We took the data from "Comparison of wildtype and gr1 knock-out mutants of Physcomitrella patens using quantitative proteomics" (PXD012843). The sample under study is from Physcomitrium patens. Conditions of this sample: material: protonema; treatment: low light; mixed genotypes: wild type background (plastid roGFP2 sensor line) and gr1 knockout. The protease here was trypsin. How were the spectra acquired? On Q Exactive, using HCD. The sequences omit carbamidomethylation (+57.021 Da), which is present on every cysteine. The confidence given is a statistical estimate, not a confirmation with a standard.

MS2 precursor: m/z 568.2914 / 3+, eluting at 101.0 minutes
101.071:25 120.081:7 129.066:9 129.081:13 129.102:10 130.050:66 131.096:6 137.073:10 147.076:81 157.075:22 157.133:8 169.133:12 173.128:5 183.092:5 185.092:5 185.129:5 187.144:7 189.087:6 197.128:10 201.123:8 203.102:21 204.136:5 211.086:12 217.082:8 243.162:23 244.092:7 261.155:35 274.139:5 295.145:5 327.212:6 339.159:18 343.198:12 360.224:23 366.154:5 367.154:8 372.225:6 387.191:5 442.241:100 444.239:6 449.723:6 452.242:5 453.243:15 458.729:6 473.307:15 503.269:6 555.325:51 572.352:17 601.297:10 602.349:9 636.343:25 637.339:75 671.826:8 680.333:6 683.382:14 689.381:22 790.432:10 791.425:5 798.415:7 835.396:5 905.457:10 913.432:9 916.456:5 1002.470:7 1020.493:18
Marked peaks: 204.136 is y2 +GK, 261.155 is y3 +G, 360.224 is y4 +V, 473.307 is y5 +I, 602.349 is y6 +E, 689.381 is y7 +S, 790.432 is y8 +T, 905.457 is y9 +D, 1020.493 is y10 +D, 327.212 is b3 +RVA, 442.241 is b4 +D, 555.325 is b5 +I, 683.382 is b6 +Q, 798.415 is b7 +D, 913.432 is b8 +D, 129.102 is y1-H2O, 343.198 is y4-NH3, 1002.470 is y10-H2O, 120.081 is b2-NH3^2, 101.071 is imm. Q
Best candidate: RVADIQDDTSEIVGGK
ID confidence: confident
Modifications: none
Share of listed intensity explained: 40%
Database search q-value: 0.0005
Peptide ends: one end was not made by the enzyme
Order not fixed by the main ion series: R1-A3, G15-K16